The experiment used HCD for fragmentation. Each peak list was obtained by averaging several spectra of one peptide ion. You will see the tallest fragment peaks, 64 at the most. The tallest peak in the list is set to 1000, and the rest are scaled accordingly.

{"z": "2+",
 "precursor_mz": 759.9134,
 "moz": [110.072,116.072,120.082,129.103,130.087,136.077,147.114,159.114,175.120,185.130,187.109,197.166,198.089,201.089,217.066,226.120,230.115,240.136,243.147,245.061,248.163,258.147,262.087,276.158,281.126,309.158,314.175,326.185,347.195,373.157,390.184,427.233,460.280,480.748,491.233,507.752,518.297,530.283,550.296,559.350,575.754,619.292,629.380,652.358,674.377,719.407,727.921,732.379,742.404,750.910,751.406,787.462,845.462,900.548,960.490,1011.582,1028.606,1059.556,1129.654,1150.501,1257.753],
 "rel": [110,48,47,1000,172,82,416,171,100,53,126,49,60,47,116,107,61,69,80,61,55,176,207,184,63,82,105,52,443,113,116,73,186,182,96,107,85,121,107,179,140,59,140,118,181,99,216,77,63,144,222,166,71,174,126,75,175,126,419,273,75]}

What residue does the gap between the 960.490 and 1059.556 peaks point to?
The observed gap, 99.066, agrees with the residue mass of valine (V), 99.068.

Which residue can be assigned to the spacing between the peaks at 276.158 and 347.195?
Gap: 71.037 | Match: alanine (A) | Residue mass: 71.037

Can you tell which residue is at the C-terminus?
It is lysine (K).

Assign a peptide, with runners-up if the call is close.
M[Oxidation]NKTQLIDVIAEK - 0.99

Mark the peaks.
- 147.114: y(1)
- 276.158: y(2)
- 347.195: y(3)
- 460.280: y(4)
- 559.350: y(5)
- 674.377: y(6)
- 787.462: y(7)
- 900.548: y(8)
- 1028.606: y(9)
- 1129.654: y(10)
- 1257.753: y(11)
- 629.380: y(11)++
- 262.087: b(2)
- 390.184: b(3)
- 491.233: b(4)
- 619.292: b(5)
- 732.379: b(6)
- 845.462: b(7)
- 960.490: b(8)
- 480.748: b(8)++
- 1059.556: b(9)
- 530.283: b(9)++
- 129.103: y(1)-H2O
- 130.087: y(1)-NH3
- 258.147: y(2)-H2O
- 1011.582: y(9)-NH3
- 198.089: b(2)-CH4SO
- 245.061: b(2)-NH3
- 326.185: b(3)-CH4SO
- 373.157: b(3)-NH3
- 427.233: b(4)-CH4SO
- 727.921: precursor-CH4SO++
- 750.910: precursor-H2O++
- 751.406: precursor-NH3++
- 185.130: int(IA)
- 201.089: int(AE)
- 230.115: int(TQ)
- 243.147: int(NK)
- 314.175: int(IAE)

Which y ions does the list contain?
y1, y2, y3, y4, y5, y6, y7, y8, y9, y10 and y11.

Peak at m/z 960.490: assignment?
That peak, m/z 960.490, is b(8): the first 8 residues (MNKTQLID), charge 1+.

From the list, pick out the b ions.
b2, b3, b4, b5, b6, b7, b8 and b9.